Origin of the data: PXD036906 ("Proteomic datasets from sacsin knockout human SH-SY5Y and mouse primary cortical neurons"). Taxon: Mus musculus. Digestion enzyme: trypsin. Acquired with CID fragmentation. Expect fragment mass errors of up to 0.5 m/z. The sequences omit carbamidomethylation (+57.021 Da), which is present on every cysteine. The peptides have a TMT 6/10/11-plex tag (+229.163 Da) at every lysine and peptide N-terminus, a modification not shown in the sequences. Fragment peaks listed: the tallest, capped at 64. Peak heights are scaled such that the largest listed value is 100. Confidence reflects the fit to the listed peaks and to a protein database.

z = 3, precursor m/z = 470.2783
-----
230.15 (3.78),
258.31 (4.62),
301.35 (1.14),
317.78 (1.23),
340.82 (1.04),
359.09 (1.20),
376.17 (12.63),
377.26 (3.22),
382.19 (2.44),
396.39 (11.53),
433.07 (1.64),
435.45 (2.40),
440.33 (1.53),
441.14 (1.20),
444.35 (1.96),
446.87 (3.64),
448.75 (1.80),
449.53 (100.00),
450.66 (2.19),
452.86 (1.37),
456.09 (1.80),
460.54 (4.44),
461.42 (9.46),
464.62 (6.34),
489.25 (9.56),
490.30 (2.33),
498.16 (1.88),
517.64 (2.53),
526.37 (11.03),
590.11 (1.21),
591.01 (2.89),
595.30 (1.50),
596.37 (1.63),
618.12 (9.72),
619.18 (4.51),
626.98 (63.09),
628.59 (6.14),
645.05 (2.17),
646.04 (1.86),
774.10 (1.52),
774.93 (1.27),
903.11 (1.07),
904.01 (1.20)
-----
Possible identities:
1. ERFEEIK (98%)
Chemical formula: C58[13C]8H107N13[15N]2O18
Monoisotopic mass: 1407.8128 Da
Precursor error: +0.2 ppm
Intensity explained: 20%
Bond coverage: 4 of 6
Measured neutral mass: 1407.813 Da
Order not fixed by the main ion series: E1-R2, F3-E4
Identified fragments: b2++ (258.31), y1 (376.17), y1 isotope (377.26), b4++ (396.39), b5++ (460.54), y2 (489.25), y2 isotope (490.30), y3 (618.12), y3 isotope (619.18)